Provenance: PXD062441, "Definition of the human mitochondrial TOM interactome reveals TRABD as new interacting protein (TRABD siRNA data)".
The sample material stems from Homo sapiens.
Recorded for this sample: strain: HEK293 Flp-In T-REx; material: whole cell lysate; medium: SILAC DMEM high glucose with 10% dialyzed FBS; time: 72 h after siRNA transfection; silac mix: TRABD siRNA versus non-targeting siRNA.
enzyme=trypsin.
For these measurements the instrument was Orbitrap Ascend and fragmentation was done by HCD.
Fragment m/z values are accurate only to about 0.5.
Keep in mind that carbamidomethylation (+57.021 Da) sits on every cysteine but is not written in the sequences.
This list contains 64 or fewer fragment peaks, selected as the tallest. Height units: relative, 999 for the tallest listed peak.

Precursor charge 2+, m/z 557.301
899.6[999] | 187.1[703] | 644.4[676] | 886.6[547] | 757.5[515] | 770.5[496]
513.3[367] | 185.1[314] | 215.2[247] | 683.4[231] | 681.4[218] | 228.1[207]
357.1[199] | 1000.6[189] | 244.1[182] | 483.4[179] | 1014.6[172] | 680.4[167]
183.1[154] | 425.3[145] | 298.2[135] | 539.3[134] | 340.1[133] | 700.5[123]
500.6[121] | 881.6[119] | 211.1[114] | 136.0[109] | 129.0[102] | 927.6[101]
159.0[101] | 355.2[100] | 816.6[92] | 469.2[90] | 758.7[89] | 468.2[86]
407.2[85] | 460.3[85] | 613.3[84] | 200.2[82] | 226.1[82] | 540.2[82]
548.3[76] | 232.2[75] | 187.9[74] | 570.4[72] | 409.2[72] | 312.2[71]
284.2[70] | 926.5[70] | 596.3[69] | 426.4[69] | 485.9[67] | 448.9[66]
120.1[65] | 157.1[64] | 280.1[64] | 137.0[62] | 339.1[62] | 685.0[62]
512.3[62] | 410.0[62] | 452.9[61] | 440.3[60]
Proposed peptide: LNELMSQIR[Label:13C(6)15N(4)] [0.99]
Chemical formula: C40[13C]6H82N10[15N]4O15S
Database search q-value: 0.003
Protein's organism: Homo sapiens
Neutral mass: 1112.587 Da
Stretches of unproven order: S6-Q7
Assigned peaks:
644.4  y5
886.6  y7
757.5  y6
513.3  y4
185.1  y1
228.1  b2
357.1  b3
1000.6  y8
298.2  y2
340.1  b3-NH3
211.1  b2-NH3
816.6  b7
200.2  a2
548.3  parent-H2O++
409.2  y3-NH3
280.1  y2-H2O
339.1  b3-H2O